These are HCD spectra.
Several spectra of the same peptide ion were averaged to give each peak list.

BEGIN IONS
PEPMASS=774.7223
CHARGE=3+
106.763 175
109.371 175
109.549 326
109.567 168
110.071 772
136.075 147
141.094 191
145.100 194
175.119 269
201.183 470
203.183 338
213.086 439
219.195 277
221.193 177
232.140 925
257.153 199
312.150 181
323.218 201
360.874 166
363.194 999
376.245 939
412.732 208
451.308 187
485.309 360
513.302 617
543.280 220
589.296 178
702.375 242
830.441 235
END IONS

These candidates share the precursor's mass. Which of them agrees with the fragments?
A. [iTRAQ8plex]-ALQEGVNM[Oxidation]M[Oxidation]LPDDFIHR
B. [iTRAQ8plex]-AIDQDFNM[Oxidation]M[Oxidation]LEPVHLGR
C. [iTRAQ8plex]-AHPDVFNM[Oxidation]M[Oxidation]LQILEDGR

Chosen: C ([iTRAQ8plex]-AHPDVFNM[Oxidation]M[Oxidation]LQILEDGR). Ion types: b and y; matched: 2 for A, 3 for B and 11 for C.

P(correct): 99%
Fragment annotation:
110.07: imm. H
175.12: y1
213.09: int. PD
232.14: y2
257.15: b2++
312.15: int. PDV
363.19: b4++
376.25: b1
412.73: b5++
485.31: a2
513.30: b2
543.28: b7++
589.30: y5
702.38: y6
830.44: y7